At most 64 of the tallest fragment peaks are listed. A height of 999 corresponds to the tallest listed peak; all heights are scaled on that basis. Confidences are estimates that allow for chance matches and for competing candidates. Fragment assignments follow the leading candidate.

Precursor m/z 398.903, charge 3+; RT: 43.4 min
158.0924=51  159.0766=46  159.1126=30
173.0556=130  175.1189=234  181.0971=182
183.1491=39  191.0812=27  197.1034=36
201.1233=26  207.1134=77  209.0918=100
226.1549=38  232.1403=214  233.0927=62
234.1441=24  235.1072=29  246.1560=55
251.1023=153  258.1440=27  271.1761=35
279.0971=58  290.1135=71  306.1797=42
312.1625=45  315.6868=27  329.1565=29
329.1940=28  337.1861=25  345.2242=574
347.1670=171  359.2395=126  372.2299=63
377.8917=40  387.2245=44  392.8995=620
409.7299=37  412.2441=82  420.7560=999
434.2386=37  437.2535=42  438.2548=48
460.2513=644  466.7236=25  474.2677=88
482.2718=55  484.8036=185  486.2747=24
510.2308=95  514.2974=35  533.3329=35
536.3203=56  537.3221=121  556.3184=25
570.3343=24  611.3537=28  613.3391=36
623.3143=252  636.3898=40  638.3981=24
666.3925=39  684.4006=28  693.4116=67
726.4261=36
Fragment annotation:
175.1189,y1
246.1560,y2
359.2395,y3
474.2677,y4
315.6868,y5²⁺
372.2299,y6²⁺
420.7560,y7²⁺
484.8036,y8²⁺
533.3329,y9²⁺
158.0924,y1-NH3
613.3391,y5-NH3
726.4261,y6-NH3
412.2441,y7-NH3²⁺
209.0918,b2-H2O
337.1861,b3-H2O
434.2386,b4-H2O
409.7299,b7-H2O²⁺
392.8995,prec-H2O³⁺
226.1549,internal PK
482.2718,internal PLRD
666.3925,internal PLRDLA
Candidate: EPKPLRDLAR (99%)
Modified residues: none | Theoretical neutral mass: 1193.6881 Da | Share of listed intensity explained: 44% | From protein: Outer membrane protein, 28Kda (omp28, Q5LTI5) | Position in protein: 150-159 | Neutral mass: 1193.687 Da

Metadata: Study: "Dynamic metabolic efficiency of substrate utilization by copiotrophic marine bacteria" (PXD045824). Organisms in this study: Alteromonas macleodii and Ruegeria pomeroyi DSS-3. The sample: strain: DSS-3; material: cells; medium: glucose + acetate. The digest was prepared with trypsin. The measurements were made on Orbitrap Fusion.